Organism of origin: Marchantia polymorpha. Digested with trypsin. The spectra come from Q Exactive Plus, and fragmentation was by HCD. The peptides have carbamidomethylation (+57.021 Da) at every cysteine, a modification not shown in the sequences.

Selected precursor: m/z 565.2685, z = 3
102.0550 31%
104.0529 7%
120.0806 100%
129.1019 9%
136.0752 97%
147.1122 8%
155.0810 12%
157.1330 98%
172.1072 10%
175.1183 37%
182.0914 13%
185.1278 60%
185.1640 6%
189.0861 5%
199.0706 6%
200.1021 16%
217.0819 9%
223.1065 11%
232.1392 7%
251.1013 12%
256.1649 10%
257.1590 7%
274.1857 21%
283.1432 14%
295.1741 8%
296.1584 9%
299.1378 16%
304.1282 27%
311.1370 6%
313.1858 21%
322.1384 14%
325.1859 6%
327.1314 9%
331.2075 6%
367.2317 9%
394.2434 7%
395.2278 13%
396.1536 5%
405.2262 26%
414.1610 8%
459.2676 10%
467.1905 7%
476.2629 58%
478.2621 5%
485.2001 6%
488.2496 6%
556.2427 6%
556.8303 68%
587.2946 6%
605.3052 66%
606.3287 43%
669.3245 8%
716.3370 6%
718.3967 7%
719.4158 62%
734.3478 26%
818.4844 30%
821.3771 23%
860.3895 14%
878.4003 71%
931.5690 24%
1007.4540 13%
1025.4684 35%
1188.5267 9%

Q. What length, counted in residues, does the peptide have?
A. Length: 15 residues.

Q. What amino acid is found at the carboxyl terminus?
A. That is arginine (R).

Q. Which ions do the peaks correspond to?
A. y1 +R (175.1183), y2 +V (274.1857), y3 +M (405.2262), y4 +A (476.2629), y5 +E (605.3052), y6 +E (734.3478), y7 +S (821.3771), y8 +G (878.4003), y9 +F (1025.4684), y10 +Y (1188.5267), b2 +AL (185.1278), b3 +A (256.1649), b6 +SYY (669.3245), y2-17 (257.1590), y5-18 (587.2946), y6-18 (716.3370), y8-18 (860.3895), y9-18 (1007.4540), b4-18 (325.1859), b5-18 (488.2496), a2 (157.1330), internal SE-28 (189.0861), internal SE-18 (199.0706), internal SE (217.0819), internal SY-28 (223.1065), internal SY (251.1013), internal YF-28 (283.1432), internal YY-28 (299.1378), internal ASY-18 (304.1282), internal YF (311.1370), internal ASY (322.1384), internal YY (327.1314), internal SYY-18 (396.1536), internal SYY (414.1610), internal ASYY (485.2001), imm E (102.0550), imm M (104.0529), imm F (120.0806), imm Y (136.0752)

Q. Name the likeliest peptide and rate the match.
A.
  ALASYYFGSEEAMVR | 0.99

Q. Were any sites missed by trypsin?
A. Zero missed sites.

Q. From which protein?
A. Clp R domain-containing protein (AXG93_2584s1030, A0A176VGI2), residues 864 to 878; it is shared, with other genes numbering 1.

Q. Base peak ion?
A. The signal at m/z 120.0806 corresponds to imm F, namely the immonium ion of phenylalanine.

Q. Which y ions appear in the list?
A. y1, y2, y3, y4, y5, y6, y7, y8, y9 and y10.